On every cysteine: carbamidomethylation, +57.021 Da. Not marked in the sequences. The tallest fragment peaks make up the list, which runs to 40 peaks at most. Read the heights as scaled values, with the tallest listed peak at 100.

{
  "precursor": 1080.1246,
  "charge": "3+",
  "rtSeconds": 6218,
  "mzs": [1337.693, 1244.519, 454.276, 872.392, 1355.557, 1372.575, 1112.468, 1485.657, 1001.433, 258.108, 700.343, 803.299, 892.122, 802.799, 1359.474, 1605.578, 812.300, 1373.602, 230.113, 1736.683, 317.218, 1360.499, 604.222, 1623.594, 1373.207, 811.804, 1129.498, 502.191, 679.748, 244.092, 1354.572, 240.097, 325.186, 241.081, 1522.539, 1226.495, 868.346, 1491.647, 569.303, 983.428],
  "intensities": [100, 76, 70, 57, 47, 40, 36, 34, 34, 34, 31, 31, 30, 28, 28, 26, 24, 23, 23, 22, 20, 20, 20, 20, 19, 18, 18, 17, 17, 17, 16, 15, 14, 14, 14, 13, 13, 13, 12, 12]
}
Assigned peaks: 230.113 -> a2 | 240.097 -> b2-18 | 241.081 -> b2-17 | 244.092 -> QD internal | 258.108 -> b2 | 317.218 -> y3 | 454.276 -> y4 | 502.191 -> b4-18 | 569.303 -> y5 | 604.222 -> b5-17 | 679.748 -> b12-18^2 | 700.343 -> y6 | 811.804 -> b14-18^2 | 812.300 -> b14-17^2 | 868.346 -> b15-18^2 | 872.392 -> y8 | 983.428 -> y9-18 | 1001.433 -> y9 | 1112.468 -> y10-17 | 1129.498 -> y10 | 1244.519 -> y11 | 1354.572 -> y12-18 | 1355.557 -> y12-17 | 1359.474 -> b12-17 | 1372.575 -> y12 | 1485.657 -> y13 | 1522.539 -> b13-17 | 1623.594 -> b14-17 | 1736.683 -> b15-17
Rank 1: QEFDTMEDHAGDYTLLQDQEGDMDHGLK - highly likely
Precursor error: +0.5 ppm
Bonds covered: 11 of 27
Organism: Mus musculus
Neutral mass: 3237.352 Da

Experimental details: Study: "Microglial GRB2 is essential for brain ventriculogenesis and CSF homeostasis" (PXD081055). The sample derives from Mus musculus. Experimental condition: material: whole brain; genotype: wild type (Grb2 fl/fl control). Peptides were produced with trypsin as the protease. Spectra were acquired by HCD fragmentation; the instrument was Q Exactive Plus.